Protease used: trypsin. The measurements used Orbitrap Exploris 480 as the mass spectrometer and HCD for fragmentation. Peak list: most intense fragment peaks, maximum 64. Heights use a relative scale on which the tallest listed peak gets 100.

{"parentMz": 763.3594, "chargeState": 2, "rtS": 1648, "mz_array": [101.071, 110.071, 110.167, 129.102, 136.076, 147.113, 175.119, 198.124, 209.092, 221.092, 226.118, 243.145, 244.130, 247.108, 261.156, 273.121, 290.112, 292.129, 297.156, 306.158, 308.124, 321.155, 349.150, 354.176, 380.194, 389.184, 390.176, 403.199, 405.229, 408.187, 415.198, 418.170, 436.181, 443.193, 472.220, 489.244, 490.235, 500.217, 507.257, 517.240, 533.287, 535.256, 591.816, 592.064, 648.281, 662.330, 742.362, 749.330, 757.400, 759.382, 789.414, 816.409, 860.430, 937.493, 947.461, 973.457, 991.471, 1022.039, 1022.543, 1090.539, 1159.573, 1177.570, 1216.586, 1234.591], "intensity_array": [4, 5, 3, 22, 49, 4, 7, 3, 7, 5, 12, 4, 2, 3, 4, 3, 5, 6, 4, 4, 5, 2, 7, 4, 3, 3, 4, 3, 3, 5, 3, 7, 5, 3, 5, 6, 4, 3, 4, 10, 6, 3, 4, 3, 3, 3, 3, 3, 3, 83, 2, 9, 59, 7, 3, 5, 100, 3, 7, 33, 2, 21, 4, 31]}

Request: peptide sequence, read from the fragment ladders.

The precursor appears at m/z 763.3594 with charge 2+; its neutral mass is 1524.704 Da.

y series, read from the C-terminus, beginning at water plus a proton (19.018):
y1 175.119: +156.101 = R
y2 306.158: +131.039 = M
y3 405.229: +99.071 = V
y4 533.287: +128.058 = Q
y5 662.330: +129.043 = E
y6 759.382: +97.052 = P
y7 860.430: +101.048 = T
y8 991.471: +131.041 = M
y9 1090.539: +99.068 = V
y10 1177.570: +87.031 = S
y11 1234.591: +57.021 = G
MH+ - last y ion: 291.12 = possibly Q + Y

The b ladder begins at 1.007 (a proton) and is read from the N-terminus:
b 292.129: +291.122 = possibly Q + Y
b 349.150: +57.021 = G
b 436.181: +87.031 = S
b 535.256: +99.075 = V

Together the steps give (291.122 Da)GSVMTPEQVMR, with each open stretch written as its mass.

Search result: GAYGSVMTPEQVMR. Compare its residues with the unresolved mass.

GAY accounts for the 291.122 gap (calc. 291.122).
Whole peptide: calculated 1524.706 Da, measured 1524.704.

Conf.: 99%
Marked peaks:
175.119,y1
306.158,y2
405.229,y3
533.287,y4
662.330,y5
759.382,y6
860.430,y7
991.471,y8
1090.539,y9
1177.570,y10
1234.591,y11
292.129,b3
349.150,b4
436.181,b5
535.256,b6
742.362,y6-NH3
973.457,y8-H2O
1216.586,y11-H2O
418.170,b5-H2O
517.240,b6-H2O
648.281,b7-H2O
749.330,b8-H2O
101.071,a2
321.155,a4
408.187,a5
507.257,a6
221.092,YG internal
226.118,GSV-H2O internal
244.130,GSV internal
290.112,YGS-H2O internal
308.124,YGS internal
136.076,Imm-Y